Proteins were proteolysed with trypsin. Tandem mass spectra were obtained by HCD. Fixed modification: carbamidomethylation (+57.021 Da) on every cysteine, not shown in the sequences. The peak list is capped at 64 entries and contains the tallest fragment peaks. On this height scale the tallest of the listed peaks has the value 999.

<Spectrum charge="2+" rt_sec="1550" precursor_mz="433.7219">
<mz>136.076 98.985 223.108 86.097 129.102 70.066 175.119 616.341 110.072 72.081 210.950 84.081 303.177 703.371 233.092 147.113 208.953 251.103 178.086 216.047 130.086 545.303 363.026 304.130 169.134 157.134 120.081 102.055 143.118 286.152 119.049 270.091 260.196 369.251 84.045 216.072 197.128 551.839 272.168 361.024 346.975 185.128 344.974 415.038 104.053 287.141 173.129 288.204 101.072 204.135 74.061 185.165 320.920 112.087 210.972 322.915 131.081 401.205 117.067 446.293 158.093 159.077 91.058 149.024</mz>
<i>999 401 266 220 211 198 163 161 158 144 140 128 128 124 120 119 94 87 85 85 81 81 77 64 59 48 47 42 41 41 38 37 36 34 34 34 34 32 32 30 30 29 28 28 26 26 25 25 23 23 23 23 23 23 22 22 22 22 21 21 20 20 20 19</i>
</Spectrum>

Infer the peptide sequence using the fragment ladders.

The neutral mass calculated from the precursor m/z 433.7219 and charge 2+ is 865.429 Da.

y fragments, read from the C-terminus, starting with one water and one proton (19.018):
y1 175.119: +156.101 = R
y2 303.177: +128.058 = Q
y4 545.303: +242.126 = a gap that could be E + L/I, or K + N
y5 616.341: +71.038 = A
y6 703.371: +87.030 = S
From: last y ion; to: whole peptide (MH+); difference: 163.07 = Y

Together the steps give YSA<242.126>QR, with each open stretch written as its mass.

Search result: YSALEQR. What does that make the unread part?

- LE: calculated 242.127, observed 242.126
Peptide mass: 865.429 Da (calculated).

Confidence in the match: 99%
Ions assigned:
  136.076 immonium Y
  223.108 a2
  86.097 immonium L/I
  175.119 y1
  616.341 y5
  303.177 y2
  703.371 y6
  233.092 b2-H2O
  251.103 b2
  545.303 y4
  304.130 b3-H2O
  157.134 int(AL-CO)
  102.055 immonium E
  286.152 y2-NH3
  84.045 immonium E-H2O
  185.128 int(AL)
  101.072 immonium Q
  112.087 immonium R-NH3
  131.081 int(SA-CO)
  401.205 int(SALE)
  158.093 y1-NH3
  159.077 int(SA)